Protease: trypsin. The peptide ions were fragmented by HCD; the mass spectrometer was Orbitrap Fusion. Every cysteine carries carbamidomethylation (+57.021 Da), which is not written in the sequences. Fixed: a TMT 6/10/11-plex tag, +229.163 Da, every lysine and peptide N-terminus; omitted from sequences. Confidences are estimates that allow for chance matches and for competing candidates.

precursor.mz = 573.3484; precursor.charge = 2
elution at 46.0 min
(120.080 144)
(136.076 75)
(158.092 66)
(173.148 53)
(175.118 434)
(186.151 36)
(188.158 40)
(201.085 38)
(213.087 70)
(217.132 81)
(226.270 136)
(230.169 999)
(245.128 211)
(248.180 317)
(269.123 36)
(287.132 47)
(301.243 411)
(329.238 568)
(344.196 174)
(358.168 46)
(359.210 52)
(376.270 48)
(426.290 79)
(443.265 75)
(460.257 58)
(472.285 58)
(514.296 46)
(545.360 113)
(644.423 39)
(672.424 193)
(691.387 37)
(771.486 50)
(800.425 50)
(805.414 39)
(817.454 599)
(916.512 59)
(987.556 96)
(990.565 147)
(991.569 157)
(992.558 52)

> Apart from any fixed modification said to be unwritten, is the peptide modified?
No, there is none to report.

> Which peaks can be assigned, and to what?
175.118: y1+
817.454: y7+
329.238: b1+
426.290: b2+
672.424: b4+
158.092: y1-NH3+
287.132: y2-NH3+
358.168: y3-NH3+
800.425: y7-NH3+
301.243: a1+
545.360: a3+
201.085: int. AE
217.132: int. PF-CO
245.128: int. PF
344.196: int. PFV
443.265: int. PFVV
120.080: immonium F
230.169: intact tag

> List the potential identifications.
1. VPFVVAER, 98%

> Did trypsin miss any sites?
No.